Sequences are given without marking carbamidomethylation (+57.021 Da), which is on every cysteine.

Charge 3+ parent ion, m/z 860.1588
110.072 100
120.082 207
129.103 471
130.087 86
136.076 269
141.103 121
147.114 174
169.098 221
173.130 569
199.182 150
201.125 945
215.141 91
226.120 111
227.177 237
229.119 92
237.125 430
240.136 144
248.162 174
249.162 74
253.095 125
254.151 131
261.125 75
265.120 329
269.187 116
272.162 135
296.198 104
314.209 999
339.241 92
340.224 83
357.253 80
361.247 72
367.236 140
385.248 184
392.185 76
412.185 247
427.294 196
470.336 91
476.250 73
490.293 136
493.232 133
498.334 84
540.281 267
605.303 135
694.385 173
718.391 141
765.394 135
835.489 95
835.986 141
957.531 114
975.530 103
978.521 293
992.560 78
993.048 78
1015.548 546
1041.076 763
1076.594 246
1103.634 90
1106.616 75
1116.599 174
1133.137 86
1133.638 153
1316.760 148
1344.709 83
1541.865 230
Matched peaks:
314.209	b3
201.125	b2
1041.076	y19++
173.130	a2
129.103	y1-H2O
978.521	y8
136.076	imm Y
540.281	internal PAAGDK
412.185	internal PAAGD
1076.594	y20++
227.177	internal LL
1541.865	y13
169.098	internal AP
427.294	b4
248.162	y2
147.114	y1
1133.638	y21++ isotope
199.182	internal LL-CO
1316.760	y11
240.136	internal APA
835.986	y14++ isotope
490.293	y4
141.103	internal AP-CO
226.120	internal PQ
296.198	b3-H2O
835.489	y14++
339.241	internal PIK
229.119	internal ID
470.336	a5
215.141	internal LT
130.087	y1-NH3
1133.137	y21++
498.334	b5
392.185	internal YID
261.125	internal PY
1106.616	y9
361.247	y3
Best match: SLLLAPAAGDKPQPIKPYIDELTK
Match confidence: 0.99
Modified residues: none
Calculated mass: 2577.4418 Da
Mass error: +5.0 ppm
Matched intensity: 67%
Neutral mass: 2577.455 Da
Order not fixed by the main ion series: S1-L2, P6-D10, P12-Q13, P14-I15, P17-D20

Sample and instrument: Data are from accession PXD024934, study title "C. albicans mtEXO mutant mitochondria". The sample derives from Candida albicans. Recorded for this sample: material: isolated mitochondria; extract: FASP trypsin digest. Peptides were produced with trypsin as the protease. Which instrument and fragmentation? LTQ Orbitrap Elite and HCD.